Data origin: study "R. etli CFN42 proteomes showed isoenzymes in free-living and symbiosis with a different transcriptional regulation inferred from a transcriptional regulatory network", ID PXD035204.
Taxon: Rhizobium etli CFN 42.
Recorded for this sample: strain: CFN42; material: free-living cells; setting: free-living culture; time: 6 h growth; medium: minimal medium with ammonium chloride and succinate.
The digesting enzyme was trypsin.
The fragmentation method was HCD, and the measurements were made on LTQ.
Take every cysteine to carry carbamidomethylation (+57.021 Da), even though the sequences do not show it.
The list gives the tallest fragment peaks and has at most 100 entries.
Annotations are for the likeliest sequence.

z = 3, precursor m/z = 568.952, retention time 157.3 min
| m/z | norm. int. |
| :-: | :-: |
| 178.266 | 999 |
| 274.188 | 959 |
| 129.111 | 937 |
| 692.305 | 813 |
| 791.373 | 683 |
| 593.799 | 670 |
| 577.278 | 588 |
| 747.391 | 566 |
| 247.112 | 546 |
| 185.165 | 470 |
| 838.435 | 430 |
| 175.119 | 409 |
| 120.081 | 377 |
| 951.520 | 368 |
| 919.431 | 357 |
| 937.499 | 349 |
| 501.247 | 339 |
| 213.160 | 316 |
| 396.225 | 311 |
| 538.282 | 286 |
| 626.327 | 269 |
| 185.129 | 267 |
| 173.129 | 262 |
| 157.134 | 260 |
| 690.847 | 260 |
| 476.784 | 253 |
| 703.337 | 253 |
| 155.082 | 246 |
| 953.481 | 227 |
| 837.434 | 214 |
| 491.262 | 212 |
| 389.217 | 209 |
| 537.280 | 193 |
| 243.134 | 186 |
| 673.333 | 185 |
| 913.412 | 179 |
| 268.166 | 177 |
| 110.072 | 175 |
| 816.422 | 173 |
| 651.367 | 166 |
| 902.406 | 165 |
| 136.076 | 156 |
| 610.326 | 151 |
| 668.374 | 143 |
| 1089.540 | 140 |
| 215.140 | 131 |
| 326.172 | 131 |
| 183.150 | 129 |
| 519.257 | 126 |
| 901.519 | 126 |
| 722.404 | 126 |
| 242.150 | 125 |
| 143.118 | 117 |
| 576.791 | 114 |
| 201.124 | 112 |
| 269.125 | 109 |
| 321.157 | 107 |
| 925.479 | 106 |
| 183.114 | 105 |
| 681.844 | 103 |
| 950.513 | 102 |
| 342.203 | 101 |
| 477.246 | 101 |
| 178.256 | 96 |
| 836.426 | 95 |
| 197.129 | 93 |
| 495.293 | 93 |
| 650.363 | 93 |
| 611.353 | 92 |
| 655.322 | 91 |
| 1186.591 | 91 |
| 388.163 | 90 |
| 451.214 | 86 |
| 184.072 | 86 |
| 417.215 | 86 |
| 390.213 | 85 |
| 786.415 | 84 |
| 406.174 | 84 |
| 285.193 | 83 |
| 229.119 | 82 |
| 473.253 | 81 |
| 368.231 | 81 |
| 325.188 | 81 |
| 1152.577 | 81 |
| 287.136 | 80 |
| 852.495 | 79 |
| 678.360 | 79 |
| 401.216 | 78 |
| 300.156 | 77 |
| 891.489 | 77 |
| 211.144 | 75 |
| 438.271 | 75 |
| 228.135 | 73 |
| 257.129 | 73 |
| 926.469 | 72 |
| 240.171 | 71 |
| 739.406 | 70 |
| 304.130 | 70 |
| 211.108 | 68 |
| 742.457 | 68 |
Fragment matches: 175.12 [y1 +R] | 274.19 [y2 +V] | 389.22 [y3 +D] | 577.28 [y5 +GM] | 692.31 [y6 +D] | 791.37 [y7 +V] | 919.43 [y8 +Q] | 1089.54 [y10 +GI] | 1186.59 [y11 +P] | 593.80 [y11²⁺] | 406.17 [b5] | 519.26 [b6 +I] | 673.33 [b8 +PG] | 786.42 [b9 +I] | 902.41 [y8-NH3] | 451.21 [y8-H2O²⁺] | 184.07 [b3-H2O] | 388.16 [b5-H2O] | 501.25 [b6-H2O] | 655.32 [b8-H2O] | 491.26 [a6] | 268.17 [int(GIP)] | 325.19 [int(GIPG)] | 396.23 [int(PGIQ)] | 495.29 [int(PGIQV)] | 610.33 [int(PGIQVD)] | 120.08 [immonium F]
Peptide call: GSGFGIPGIQVDGMDVR (near certain)
Theoretical neutral mass: 1703.8301 Da; Backbone bonds with an ion: 11 of 16; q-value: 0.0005; Protein's organism: Rhizobium etli; Neutral mass: 1703.834 Da; Order not fixed by the main ion series: G1-G5, G13-M14